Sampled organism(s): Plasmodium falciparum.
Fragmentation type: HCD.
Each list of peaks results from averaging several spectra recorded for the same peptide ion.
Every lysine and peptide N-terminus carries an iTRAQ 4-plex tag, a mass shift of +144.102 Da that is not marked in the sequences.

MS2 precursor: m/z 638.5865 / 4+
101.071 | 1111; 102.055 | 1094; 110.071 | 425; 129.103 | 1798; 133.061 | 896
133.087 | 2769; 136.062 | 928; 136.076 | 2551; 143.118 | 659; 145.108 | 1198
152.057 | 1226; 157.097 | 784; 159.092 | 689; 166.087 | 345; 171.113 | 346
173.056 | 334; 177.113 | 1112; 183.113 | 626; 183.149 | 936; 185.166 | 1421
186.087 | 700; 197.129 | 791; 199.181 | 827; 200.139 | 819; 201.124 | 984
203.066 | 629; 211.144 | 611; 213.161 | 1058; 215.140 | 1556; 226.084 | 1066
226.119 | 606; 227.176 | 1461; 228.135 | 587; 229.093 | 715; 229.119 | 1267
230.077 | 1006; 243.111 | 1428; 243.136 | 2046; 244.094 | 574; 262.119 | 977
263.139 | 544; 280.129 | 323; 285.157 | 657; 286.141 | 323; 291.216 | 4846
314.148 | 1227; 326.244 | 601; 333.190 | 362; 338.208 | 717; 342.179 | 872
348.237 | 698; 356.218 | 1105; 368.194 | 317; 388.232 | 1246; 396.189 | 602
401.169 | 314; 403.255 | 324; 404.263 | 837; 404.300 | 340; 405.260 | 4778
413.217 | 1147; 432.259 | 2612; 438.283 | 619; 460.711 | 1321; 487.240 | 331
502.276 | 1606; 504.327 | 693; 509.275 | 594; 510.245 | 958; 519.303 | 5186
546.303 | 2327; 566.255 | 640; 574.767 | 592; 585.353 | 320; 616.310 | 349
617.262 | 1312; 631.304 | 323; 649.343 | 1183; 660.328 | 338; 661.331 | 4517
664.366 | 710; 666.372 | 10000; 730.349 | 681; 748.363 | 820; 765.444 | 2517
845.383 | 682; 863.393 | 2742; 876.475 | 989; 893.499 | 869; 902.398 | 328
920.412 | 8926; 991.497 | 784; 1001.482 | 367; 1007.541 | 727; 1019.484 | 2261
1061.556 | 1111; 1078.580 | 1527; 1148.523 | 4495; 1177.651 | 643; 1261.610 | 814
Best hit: TSVNDSDGVEILVANQVFNNK (high, 99%)
Modifications: only the fixed ones | Formula: C104[13C]6H179N29[15N]2O38 | Bonds covered: 19 of 20 | Order not fixed by the main ion series: T1-S2
Labelled peaks:
- y1+, 291.216
- y2+, 405.260
- y3+, 519.303
- y4+, 666.372
- y5+, 765.444
- y6+, 893.499
- y7+, 1007.541
- y8+, 1078.580
- y9+, 1177.651
- b2+, 333.190
- b3+, 432.259
- b4+, 546.303
- b5+, 661.331
- b6+, 748.363
- b7+, 863.393
- b8+, 920.412
- b9+, 1019.484
- b10+, 1148.523
- b11+, 1261.610
- y2-NH3+, 388.232
- y3-NH3+, 502.276
- y4-NH3+, 649.343
- y6-NH3+, 876.475
- y8-NH3+, 1061.556
- b6-H2O+, 730.349
- b7-H2O+, 845.383
- b8-H2O+, 902.398
- a3+, 404.263
- a9+, 991.497
- int. GV-CO, 129.103
- int. VA-CO, 143.118
- int. GV, 157.097
- int. VA, 171.113
- int. DG, 173.056
- int. LV-CO, 185.166
- int. AN, 186.087
- int. IL-CO, 199.181
- int. QV-CO, 200.139
- int. VE-CO, 201.124
- int. DS, 203.066
- int. LV, 213.161
- int. EI-CO, 215.140
- int. IL, 227.176
- int. QV, 228.135
- int. NN, 229.093
- int. VE, 229.119
- int. ND, 230.077
- int. NQ, 243.111
- int. EI, 243.136
- int. FN, 262.119
- int. VAN, 285.157
- int. GVE, 286.141
- int. ANQ, 314.148
- int. ILV, 326.244
- int. EIL-H2O, 338.208
- int. NQV, 342.179
- int. EIL, 356.218
- int. DGVE, 401.169
- int. VANQ, 413.217
- immonium Q, 101.071
- immonium E, 102.055
- cleaved tag, 145.108